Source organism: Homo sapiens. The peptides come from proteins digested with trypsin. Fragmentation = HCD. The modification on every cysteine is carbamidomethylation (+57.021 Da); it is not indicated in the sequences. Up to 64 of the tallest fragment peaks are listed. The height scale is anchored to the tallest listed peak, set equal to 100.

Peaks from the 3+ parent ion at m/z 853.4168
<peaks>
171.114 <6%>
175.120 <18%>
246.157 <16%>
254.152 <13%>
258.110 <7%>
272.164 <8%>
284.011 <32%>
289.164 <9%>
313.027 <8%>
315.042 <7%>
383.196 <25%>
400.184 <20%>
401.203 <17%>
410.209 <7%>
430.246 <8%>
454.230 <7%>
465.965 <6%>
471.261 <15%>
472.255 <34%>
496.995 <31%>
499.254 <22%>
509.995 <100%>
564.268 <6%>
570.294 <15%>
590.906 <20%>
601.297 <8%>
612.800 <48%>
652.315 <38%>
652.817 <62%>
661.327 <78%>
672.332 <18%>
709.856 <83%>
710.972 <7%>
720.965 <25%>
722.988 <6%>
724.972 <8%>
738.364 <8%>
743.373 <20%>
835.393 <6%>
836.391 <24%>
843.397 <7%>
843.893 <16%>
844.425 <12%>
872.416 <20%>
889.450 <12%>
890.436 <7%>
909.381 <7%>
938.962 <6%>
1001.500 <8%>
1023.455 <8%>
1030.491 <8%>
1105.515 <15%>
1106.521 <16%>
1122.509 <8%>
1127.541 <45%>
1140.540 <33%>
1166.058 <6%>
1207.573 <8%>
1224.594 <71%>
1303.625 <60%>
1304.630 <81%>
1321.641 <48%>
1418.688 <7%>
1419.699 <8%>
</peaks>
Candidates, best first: {"AEGAAVAGGPGSSAGPPPPSAEAAEPEAR": "very strong, 99%"}
Formula: C107H168N32O41
Theoretical neutral mass: 2557.2045 Da
Mass error: +9.4 ppm
Intensity explained: 64%
Source protein: Period circadian protein homolog 1 (PER1, O15534)
Location: 995-1023
Taxon: Homo sapiens
Explained peaks: 171.114: internal AV, 175.120: y1, 246.157: y2, 258.110: b3, 400.184: b5, 471.261: a6, 472.255: y4, 499.254: b6, 564.268: y11^2, 570.294: b7, 601.297: y5, 612.800: y12^2, 652.315: y13-18^2, 652.817: y13-17^2, 661.327: y13^2, 672.332: y6, 709.856: y14^2, 738.364: y15^2, 743.373: y7, 872.416: y8, 1030.491: y10, 1127.541: y11, 1140.540: b15, 1207.573: y12-17, 1224.594: y12, 1303.625: y13-18, 1304.630: y13-17, 1321.641: y13, 1418.688: y14, 1419.699: y14+i